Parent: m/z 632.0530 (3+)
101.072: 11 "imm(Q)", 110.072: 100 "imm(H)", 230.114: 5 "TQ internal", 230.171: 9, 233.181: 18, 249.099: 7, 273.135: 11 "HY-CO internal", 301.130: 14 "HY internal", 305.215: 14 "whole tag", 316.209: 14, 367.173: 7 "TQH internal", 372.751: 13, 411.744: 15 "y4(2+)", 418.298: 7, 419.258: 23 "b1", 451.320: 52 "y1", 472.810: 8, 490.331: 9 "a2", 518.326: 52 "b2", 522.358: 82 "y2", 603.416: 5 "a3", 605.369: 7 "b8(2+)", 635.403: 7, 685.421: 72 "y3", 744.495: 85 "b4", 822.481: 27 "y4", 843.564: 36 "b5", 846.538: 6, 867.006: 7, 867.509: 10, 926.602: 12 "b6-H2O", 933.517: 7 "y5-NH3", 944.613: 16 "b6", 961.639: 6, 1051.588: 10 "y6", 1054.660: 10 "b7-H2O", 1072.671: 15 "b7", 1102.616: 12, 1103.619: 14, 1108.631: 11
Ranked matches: {"(tmtpro)-NVLLVTQHYAK(tmtpro)": "firm, 99%"}
Modifications: a TMTpro tag on the N-terminus and a TMTpro tag on K11 | Formula: C75[13C]14H146N18[15N]4O22 | Precursor mass error: +2.0 ppm | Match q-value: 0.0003 | Protein match: Tyrosine-protein kinase SYK (SYK, P43405) | Position in protein: 499-509

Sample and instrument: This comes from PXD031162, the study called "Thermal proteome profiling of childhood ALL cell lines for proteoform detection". The sample analysed here came from Homo sapiens. Sample details: material: cells; health: childhood B cell precursor acute lymphoblastic leukemia; extract: soluble protein after heat treatment; fraction: 57. Peptides were generated by digestion with trypsin. The mass spectrometer used was Q Exactive HF, with HCD as the fragmentation method.